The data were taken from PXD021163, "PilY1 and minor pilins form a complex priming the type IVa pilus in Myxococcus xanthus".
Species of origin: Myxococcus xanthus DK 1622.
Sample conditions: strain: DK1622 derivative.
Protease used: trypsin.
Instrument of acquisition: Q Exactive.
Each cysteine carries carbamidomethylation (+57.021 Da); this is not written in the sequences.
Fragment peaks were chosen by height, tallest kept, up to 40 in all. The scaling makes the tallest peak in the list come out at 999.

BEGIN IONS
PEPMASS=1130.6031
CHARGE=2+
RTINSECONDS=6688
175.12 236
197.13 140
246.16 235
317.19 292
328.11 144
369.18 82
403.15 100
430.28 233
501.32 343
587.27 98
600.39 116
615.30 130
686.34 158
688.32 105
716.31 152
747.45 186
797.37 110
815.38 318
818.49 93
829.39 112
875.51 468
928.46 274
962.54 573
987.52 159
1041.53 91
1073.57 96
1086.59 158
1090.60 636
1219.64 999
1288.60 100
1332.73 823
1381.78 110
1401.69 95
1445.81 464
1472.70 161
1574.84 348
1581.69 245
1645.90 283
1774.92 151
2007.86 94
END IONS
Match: VLDSAEAELLEQSGAFVALAAR (probable, 90%)
Modifications: none | Explained intensity: 80% | Backbone bonds with an ion: 17 of 21 | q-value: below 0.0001 | Species: Myxococcus xanthus | Observed mass: 2259.192 Da
Marked peaks: {"y1": 175.12, "y2": 246.16, "y3": 317.19, "internal DSAE": 403.15, "y4": 430.28, "y5": 501.32, "y6": 600.39, "b6": 615.30, "b7": 686.34, "y7": 747.45, "b8-H2O": 797.37, "b8": 815.38, "y8": 818.49, "y9": 875.51, "b9": 928.46, "y10": 962.54, "b10": 1041.53, "y11-NH3": 1073.57, "y11": 1090.60, "y12": 1219.64, "y13": 1332.73, "y14": 1445.81, "y15": 1574.84, "y16": 1645.90, "y17": 1774.92}